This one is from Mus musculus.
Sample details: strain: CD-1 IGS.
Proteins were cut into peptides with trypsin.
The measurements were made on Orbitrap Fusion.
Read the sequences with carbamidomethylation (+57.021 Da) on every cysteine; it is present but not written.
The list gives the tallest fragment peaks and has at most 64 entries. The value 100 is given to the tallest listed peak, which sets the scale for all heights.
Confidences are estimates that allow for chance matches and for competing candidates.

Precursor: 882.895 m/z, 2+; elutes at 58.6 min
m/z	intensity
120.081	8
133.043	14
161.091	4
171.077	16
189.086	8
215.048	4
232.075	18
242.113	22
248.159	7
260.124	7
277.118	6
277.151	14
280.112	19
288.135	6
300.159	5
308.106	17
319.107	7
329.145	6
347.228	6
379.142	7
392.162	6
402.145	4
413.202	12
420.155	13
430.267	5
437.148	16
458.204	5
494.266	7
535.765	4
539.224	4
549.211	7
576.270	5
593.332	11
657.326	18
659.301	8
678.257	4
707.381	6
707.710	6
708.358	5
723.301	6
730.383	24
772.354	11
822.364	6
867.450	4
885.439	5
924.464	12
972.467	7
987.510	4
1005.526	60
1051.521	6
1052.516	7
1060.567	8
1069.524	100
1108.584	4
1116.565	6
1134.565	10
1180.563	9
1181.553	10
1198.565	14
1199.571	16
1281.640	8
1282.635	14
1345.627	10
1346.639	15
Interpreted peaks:
y2 +TK	248.16
y3 +V	347.23
y4 +M(ox)	494.27
y5 +Y	657.33
y6 +D	772.35
y7 +L	885.44
y8 +S	972.47
y9 +P	1069.52
y10 +E	1198.57
y11 +F	1345.63
b2 +TS	189.09
b3 +A	260.12
b4 +C	420.16
y4-CH4SO	430.27
y5-CH4SO	593.33
y6-CH4SO	708.36
y9-CH4SO	1005.53
y9-H2O	1051.52
y10-CH4SO	1134.57
y10-H2O	1180.56
y11-CH4SO	1281.64
b2-H2O	171.08
b3-H2O	242.11
b4-H2O	402.15
b5-H2O	549.21
b6-H2O	678.26
a2	161.09
a4	392.16
internal AC	232.08
internal FE	277.12
internal CF-CO	280.11
internal CF	308.11
internal SAC	319.11
internal ACF	379.14
internal PSLD	413.20
internal CFE	437.15
internal PSLDYM(ox)	723.30
Imm-F	120.08
Imm-C(cam)	133.04
y9-H2O 13C	1052.52
y10 13C	1199.57
y11 13C	1346.64
Shortlist: {"TSACFEPSLDYM(ox)VTK": "near certain, 99%"}
Matched intensity: 77%; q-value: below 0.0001; Protein match: Carbamoyl-phosphate synthase [ammonia], mitochondrial (Cps1, Q8C196); Organism: Mus musculus; Order not fixed by the main ion series: T1-S2, T14-K15